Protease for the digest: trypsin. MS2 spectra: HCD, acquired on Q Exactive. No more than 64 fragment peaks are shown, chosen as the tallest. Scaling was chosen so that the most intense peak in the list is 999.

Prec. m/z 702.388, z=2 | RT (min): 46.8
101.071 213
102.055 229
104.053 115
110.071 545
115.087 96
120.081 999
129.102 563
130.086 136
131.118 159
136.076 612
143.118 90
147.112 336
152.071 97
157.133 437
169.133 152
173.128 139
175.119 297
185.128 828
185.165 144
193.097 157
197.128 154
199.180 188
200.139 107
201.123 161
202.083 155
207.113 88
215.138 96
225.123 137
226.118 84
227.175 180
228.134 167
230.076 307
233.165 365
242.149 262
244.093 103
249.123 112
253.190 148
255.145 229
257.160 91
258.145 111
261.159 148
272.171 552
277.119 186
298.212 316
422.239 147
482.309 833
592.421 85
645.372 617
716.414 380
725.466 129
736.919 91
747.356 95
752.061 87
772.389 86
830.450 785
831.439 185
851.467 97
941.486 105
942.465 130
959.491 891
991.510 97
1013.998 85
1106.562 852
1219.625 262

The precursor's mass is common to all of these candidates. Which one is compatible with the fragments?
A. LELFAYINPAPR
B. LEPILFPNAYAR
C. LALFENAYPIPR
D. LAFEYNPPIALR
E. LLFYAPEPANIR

C (LALFENAYPIPR).

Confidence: 99%
Peak assignments:
- 175.119: y1
- 272.171: y2
- 482.309: y4
- 645.372: y5
- 716.414: y6
- 830.450: y7
- 959.491: y8
- 1106.562: y9
- 185.128: b2
- 298.212: b3
- 255.145: y2-17
- 941.486: y8-18
- 942.465: y8-17
- 157.133: a2
- 233.165: int. LF-28
- 244.093: int. EN
- 249.123: int. FE-28
- 261.159: int. LF
- 277.119: int. FE
- 102.055: E immonium
- 120.081: F immonium
- 136.076: Y immonium